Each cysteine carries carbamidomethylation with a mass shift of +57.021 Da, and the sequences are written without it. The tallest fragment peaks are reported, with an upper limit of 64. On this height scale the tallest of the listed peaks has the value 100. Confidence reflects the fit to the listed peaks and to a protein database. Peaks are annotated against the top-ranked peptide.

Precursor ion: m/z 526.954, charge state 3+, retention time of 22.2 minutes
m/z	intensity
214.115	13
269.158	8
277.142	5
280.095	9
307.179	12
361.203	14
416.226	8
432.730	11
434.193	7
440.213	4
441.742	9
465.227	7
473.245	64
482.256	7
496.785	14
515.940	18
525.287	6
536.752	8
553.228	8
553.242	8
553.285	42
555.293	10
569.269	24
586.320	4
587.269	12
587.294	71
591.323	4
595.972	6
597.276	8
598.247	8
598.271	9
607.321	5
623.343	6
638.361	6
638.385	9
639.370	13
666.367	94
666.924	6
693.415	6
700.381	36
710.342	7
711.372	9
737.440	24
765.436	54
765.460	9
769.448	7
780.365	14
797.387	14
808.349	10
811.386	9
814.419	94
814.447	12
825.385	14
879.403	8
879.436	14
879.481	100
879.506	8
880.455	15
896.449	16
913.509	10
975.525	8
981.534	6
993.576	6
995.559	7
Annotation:
416.226 → y4
473.245 → y5 +G
587.294 → y6 +N
700.381 → y7 +I
814.419 → y8 +N
482.256 → b4
553.285 → b5 +A
277.142 → b5(2+)
666.367 → b6 +L
765.436 → b7 +V
879.481 → b8 +N
496.785 → b9(2+) +I
569.269 → y6-18
797.387 → y8-17
896.449 → y9-17
465.227 → b4-17
975.525 → b9-17
525.287 → a5
737.440 → a7
Peptide matches:
  RHTSALVNINGSPGR, confident
Calculated monoisotopic mass: 1577.8386 Da
Explained intensity: 63%
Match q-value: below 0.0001
Neutral mass: 1577.840 Da
Order not shown by the fragments: R1-S4, S12-R15

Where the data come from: The sample was obtained from Flavobacterium johnsoniae. Recorded for this sample: medium: CYE medium. Proteins were digested with trypsin. Instrument: timsTOF Pro.